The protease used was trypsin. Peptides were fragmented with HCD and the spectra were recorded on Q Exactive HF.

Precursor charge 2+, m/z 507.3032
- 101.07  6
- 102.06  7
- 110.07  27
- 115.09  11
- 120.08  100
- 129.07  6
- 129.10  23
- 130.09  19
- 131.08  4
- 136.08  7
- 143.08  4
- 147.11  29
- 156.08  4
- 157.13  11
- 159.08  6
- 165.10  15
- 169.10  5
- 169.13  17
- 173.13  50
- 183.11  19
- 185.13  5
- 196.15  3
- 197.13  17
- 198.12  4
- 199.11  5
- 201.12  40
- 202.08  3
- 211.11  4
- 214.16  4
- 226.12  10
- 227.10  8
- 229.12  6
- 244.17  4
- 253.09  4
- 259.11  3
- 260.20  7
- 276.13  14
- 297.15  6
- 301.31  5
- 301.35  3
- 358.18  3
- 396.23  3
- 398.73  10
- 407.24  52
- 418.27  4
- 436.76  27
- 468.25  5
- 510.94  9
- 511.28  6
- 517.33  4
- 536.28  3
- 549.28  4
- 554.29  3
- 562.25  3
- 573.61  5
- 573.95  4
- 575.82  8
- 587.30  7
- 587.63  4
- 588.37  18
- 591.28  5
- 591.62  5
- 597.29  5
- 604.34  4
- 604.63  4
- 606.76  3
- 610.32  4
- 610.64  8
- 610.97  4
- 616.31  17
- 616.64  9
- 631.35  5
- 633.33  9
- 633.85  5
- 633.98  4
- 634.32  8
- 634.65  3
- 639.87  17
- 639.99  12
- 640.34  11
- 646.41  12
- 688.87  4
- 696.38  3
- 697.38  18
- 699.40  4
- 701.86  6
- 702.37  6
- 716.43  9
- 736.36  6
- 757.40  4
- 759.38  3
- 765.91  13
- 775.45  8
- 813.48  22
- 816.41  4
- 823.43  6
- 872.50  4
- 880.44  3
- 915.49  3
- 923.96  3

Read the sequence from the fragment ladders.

The neutral mass of the precursor (m/z 507.3032, 2+) is 1012.592 Da.

y fragments, read from the C-terminus, starting with one water and one proton (19.018):
y1 147.11: +128.09 = K
y2 260.20: +113.09 = L/I
y4 418.27: +158.07 = a gap that fits A + S, or G + T (order open)
y5 517.33: +99.06 = V
y6 588.37: +71.04 = A
y7 716.43: +128.06 = Q
y8 813.48: +97.05 = P
Mass difference, last y ion to MH+: 200.12 = a gap that fits L/I + S, or T + V (order open)

Partial sequence: {200.12}PQAV{158.07}LK. Any L could be I.

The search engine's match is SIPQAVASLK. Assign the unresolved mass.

SI accounts for the 200.12 gap (calc. 200.116).
AS accounts for the 158.07 gap (calc. 158.069).
Peptide mass: 1012.592 Da (calculated).

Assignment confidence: 99%
Marked peaks: 101.07 -> Imm-Q, 129.10 -> y1-H2O, 130.09 -> y1-NH3, 147.11 -> y1, 173.13 -> a2, 183.11 -> b2-H2O, 201.12 -> b2, 260.20 -> y2, 297.15 -> PQA internal, 396.23 -> PQAV internal, 398.73 -> y8-NH3++, 407.24 -> y8++, 418.27 -> y4, 517.33 -> y5, 554.29 -> PQAVAS internal, 588.37 -> y6, 716.43 -> y7, 813.48 -> y8